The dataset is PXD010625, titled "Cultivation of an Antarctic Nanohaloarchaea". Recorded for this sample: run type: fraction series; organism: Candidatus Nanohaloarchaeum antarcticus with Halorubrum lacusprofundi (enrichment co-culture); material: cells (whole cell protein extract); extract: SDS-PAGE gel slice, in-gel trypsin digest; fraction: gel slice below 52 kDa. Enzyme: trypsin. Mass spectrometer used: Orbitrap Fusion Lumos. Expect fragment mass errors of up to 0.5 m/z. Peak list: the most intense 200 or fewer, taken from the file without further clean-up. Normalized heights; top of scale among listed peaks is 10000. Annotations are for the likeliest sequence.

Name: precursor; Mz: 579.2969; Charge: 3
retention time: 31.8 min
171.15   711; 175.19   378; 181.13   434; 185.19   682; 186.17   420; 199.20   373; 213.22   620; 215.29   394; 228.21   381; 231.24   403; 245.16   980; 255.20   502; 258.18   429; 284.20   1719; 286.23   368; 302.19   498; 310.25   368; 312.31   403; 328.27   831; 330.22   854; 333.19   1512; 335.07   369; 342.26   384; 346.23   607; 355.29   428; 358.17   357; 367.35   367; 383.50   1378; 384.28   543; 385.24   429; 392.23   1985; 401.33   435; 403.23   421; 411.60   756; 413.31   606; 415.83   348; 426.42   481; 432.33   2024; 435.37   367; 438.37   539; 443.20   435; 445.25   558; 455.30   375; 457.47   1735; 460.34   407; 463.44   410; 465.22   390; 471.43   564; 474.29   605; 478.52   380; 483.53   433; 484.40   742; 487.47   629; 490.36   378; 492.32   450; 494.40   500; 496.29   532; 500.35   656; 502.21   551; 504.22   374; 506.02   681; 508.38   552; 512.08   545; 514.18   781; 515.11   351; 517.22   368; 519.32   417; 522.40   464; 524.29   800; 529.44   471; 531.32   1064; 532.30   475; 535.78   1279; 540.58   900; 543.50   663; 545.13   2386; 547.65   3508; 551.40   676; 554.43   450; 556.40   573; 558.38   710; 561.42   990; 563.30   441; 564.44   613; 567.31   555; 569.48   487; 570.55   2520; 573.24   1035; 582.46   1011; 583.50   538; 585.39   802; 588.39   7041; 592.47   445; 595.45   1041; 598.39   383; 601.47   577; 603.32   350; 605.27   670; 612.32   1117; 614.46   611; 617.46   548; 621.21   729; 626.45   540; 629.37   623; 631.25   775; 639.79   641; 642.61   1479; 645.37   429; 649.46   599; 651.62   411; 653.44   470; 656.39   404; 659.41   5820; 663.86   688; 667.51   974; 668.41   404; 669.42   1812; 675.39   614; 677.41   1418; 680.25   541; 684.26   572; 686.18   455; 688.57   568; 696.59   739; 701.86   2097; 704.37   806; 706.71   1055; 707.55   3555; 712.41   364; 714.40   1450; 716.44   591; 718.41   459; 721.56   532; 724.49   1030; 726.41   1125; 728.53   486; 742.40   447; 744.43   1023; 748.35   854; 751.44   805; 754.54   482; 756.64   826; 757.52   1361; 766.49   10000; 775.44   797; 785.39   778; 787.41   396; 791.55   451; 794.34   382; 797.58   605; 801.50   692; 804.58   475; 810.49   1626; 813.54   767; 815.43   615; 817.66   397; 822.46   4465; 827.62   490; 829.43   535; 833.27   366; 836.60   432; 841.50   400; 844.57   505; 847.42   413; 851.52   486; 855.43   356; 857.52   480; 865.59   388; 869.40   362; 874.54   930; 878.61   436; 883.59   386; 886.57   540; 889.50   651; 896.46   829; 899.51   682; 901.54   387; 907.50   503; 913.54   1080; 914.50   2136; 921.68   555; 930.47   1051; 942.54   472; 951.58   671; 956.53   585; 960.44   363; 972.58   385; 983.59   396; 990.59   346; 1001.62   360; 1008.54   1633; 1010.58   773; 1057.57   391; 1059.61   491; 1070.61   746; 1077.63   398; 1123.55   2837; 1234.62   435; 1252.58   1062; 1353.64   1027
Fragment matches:
588.39 y6
659.41 y7
822.46 y8
1123.55 y11
914.50 b9
432.33 y4
284.20 b3
1008.54 y10
333.19 y3
677.41 y13²⁺
531.32 y5
1252.58 y12
595.45 b6-H2O
1353.64 y13
330.22 y7²⁺
896.46 b9-H2O
585.39 a6
785.39 b8
484.40 b5
171.15 b2
951.58 y9
532.30 y5 isotope
1077.63 b10
Suggested sequence: GIIVTEDGEYAGVVGEK, probability 99%
PTMs: none
Theoretical neutral mass: 1734.8676 Da
Matched intensity: 24%
Backbone bonds with an ion: 13 of 16
Precursor neutral mass: 1734.869 Da
Stretches of unproven order: G1-I2, G15-K17